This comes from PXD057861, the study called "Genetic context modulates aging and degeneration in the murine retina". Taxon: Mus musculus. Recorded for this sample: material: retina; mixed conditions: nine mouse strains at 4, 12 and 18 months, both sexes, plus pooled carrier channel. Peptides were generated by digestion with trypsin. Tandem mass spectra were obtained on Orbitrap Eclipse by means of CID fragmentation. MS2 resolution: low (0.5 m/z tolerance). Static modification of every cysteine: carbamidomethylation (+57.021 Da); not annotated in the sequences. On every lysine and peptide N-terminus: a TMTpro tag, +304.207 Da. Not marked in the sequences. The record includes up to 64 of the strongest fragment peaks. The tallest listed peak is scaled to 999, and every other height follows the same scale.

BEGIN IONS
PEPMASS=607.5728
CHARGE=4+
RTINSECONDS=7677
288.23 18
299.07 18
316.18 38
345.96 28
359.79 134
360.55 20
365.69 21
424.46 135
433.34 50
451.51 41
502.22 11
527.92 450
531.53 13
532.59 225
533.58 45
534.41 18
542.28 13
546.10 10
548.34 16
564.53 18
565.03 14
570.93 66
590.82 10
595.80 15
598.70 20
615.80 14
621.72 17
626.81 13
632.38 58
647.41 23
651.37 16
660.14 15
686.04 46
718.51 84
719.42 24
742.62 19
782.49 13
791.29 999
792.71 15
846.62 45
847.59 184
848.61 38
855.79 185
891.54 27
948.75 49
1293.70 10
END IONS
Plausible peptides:
1. QVWEPLQDTEHLIMDLR - very high, 99%
Calculated monoisotopic mass: 2426.2589 Da; Explained intensity: 83%; Bonds covered: 6 of 16; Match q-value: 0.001; From protein: Retinol-binding protein 3 (Rbp3, P49194); Position in protein: 461-477; Neutral mass: 2426.262 Da; Residues the ladder does not order: P5-L6, Q7-L12, I13-R17
Assignments: y5 (647.41), y11++ (686.04), y13++ (791.29), y13+++ (527.92), y14++ (855.79), y14+++ (570.93), y15++ (948.75), b1 (433.34), b2 (532.59), b3 (718.51), b3++ (359.79), b4 (847.59), b4++ (424.46), y14-H2O++ (846.62), b2 isotope (533.58), b3 isotope (719.42), b4 isotope (848.61)